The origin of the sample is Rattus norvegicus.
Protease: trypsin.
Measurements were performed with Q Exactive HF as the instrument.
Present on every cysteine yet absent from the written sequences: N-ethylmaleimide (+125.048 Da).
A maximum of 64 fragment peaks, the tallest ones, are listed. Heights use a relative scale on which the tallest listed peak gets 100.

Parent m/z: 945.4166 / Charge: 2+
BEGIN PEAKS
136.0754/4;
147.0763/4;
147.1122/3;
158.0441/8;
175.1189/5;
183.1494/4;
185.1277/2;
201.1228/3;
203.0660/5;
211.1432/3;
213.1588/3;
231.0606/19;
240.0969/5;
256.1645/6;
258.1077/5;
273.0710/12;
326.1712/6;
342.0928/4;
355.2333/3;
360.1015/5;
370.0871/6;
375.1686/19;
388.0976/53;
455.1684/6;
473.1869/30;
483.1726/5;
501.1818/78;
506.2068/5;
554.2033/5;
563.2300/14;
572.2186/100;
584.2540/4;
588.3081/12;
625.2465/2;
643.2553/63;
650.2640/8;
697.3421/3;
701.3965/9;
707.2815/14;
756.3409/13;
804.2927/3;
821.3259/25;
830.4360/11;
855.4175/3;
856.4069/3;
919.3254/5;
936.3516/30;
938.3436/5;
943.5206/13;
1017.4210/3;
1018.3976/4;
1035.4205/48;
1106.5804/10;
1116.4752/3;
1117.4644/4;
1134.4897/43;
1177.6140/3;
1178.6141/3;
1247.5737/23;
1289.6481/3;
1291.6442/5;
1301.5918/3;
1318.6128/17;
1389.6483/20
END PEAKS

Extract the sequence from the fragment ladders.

The precursor ion (m/z 945.4166, charge 2+) has a neutral mass of 1888.819 Da.

Reading the y ions from the C-terminus, with water plus a proton (19.018) as the start:
y1 147.1122: +128.0944 = K
y2 375.1686: +228.0564 = C(+125.05)
y3 506.2068: +131.0382 = M
y4 563.2300: +57.0232 = G
y5 650.2640: +87.0340 = S
y6 707.2815: +57.0175 = G
y7 821.3259: +114.0444 = N
y8 936.3516: +115.0257 = D
y9 1035.4205: +99.0689 = V
y10 1134.4897: +99.0692 = V
y11 1247.5737: +113.0840 = L/I
y12 1318.6128: +71.0391 = A
y13 1389.6483: +71.0355 = A
From the final y ion to the whole peptide (MH+): 500.18 = unidentified residues

Stepping through the b ions from the N-terminus, beginning from a proton (1.007):
b1 158.0441: +157.0368 = D with the terminal +42.01
b2 273.0710: +115.0269 = D
b3 388.0976: +115.0266 = D
b4 501.1818: +113.0842 = L/I
b5 572.2186: +71.0368 = A
b6 643.2553: +71.0367 = A
b7 756.3409: +113.0856 = L/I

Peptide match [Acetyl]-DDDIAALVVDNGSGMCK; calc. mass 1888.818 Da. Note that the steps do not separate L from I.

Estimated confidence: 0.99
Ion assignments: 572.22 = b5 | 501.18 = b4 | 643.26 = b6 | 388.10 = b3 | 1035.42 = y9 | 1134.49 = y10 | 473.19 = a4 | 936.35 = y8 | 821.33 = y7 | 1247.57 = y11 | 1389.65 = y13 | 375.17 = y2 | 231.06 = int. DD | 1318.61 = y12 | 563.23 = y4 | 707.28 = y6 | 756.34 = b7 | 273.07 = b2 | 650.26 = y5 | 158.04 = b1 | 370.09 = b3-H2O | 256.16 = int. IAA | 360.10 = a3 | 203.07 = int. DD-CO | 554.20 = b5-H2O | 506.21 = y3 | 483.17 = b4-H2O | 919.33 = y8-NH3 | 1018.40 = y9-NH3 | 1117.46 = y10-NH3 | 804.29 = y7-NH3 | 147.11 = y1 | 1116.48 = y10-H2O | 1301.59 = y12-NH3 | 355.23 = int. AALV | 213.16 = int. LV | 185.13 = int. IA | 625.25 = b6-H2O